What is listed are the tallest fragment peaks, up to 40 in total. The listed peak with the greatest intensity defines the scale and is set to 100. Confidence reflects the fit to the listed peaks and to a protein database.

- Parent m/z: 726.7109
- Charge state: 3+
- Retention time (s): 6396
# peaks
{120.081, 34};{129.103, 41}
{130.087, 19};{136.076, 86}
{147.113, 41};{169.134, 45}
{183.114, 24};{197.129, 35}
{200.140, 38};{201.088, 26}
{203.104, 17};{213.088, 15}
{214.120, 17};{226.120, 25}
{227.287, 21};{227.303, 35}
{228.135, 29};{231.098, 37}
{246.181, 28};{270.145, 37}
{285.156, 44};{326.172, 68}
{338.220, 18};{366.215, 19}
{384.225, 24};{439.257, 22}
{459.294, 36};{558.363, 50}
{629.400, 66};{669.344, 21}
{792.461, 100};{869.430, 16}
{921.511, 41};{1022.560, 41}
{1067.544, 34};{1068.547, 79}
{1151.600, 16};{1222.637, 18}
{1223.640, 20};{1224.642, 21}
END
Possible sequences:
1. SSLPVELTEAETEYAVNVVK | 0.99
Mods: none; Precursor error: +0.2 ppm; Share of listed intensity explained: 74%; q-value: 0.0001; From protein: Coatomer subunit gamma (At4g34450, Q0WW26); Location: 641-660; Taxon: Arabidopsis thaliana; Observed mass: 2177.111 Da; Order not fixed by the main ion series: S1-E9, N17-V18
Fragment matches:
y(7)+: 792.461
immonium Y: 136.076
PVE internal: 326.172
y(6)+: 629.400
y(5)+: 558.363
PV-CO internal: 169.134
AVN internal: 285.156
y(9)+: 1022.560
y(1)+: 147.113
y(8)+: 921.511
y(1)-H2O+: 129.103
b(3)-H2O+: 270.145
TE internal: 231.098
y(4)+: 459.294
PV internal: 197.129
y(2)+: 246.181
EA internal: 201.088
AVNV internal: 384.225
LPVE internal: 439.257
PVELTE internal: 669.344
y(11)+ iso2: 1224.642
y(11)+ iso1: 1223.640
y(1)-NH3+: 130.087
y(11)+: 1222.637
TE-CO internal: 203.104
VN internal: 214.120
y(10)+: 1151.600
TE-H2O internal: 213.088

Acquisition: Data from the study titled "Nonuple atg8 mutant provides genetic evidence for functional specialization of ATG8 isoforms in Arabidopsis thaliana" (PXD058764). The analysed material came from Arabidopsis thaliana. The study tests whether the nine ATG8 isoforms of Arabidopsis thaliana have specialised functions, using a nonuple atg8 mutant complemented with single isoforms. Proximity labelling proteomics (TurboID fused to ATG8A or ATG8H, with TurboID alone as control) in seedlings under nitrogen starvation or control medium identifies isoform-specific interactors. Sample details: strain: Col-0; material: seedlings, 7-day-old; extract: streptavidin pull-down of biotinylated proteins, on-bead trypsin digest. Digestion was done with trypsin. Instrument and fragmentation method: Orbitrap Exploris 480, HCD.